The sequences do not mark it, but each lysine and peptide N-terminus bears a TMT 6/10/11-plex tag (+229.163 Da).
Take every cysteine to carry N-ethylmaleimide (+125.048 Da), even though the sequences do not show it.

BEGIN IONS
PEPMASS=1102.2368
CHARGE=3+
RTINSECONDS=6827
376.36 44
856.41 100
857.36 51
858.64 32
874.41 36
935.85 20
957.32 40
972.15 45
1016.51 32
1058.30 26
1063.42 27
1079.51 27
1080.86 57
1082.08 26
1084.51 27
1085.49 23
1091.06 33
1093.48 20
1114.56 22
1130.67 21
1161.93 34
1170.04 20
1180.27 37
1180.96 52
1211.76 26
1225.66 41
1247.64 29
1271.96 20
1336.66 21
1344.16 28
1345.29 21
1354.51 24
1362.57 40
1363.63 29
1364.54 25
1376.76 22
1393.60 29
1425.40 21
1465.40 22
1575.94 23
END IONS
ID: ALEALEPMYDPDTLAQ[+0.9840]DANAAQQELK
Reliability: 40%
Runners-up: ALEALEPMYDPDTLAQDANAAQQELK as its M+1 isotope (30%); ALEALEPMYDPDTLAQDAN[+0.9840]AAQQELK (10%); something else (20%)
Source protein: General transcription factor IIIC, polypeptide 3 (Gtf3c3, Q3TMP1) | Protein positions: 505-530 | Organism: Mus musculus | Observed mass: 3303.689 Da
Assigned peaks for the leading candidate: {"y1": 376.36, "b6": 856.41, "b6 13C": 857.36, "y5": 874.41, "y16++": 972.15, "y7": 1016.51, "b8": 1084.51, "b8 13C": 1085.49, "y8": 1130.67, "b20++": 1180.96, "b9": 1247.64, "b23++": 1344.16, "b10": 1362.57, "b10 13C": 1363.63, "b25++": 1465.40}

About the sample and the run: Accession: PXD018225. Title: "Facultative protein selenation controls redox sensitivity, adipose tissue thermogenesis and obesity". The origin of the sample is Mus musculus. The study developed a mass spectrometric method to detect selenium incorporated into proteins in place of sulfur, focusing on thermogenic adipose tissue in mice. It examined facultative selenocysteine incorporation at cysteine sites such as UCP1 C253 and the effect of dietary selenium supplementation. enzyme=trypsin. These are CID spectra acquired on LTQ Orbitrap Velos. Fragment tolerance: 0.5 m/z.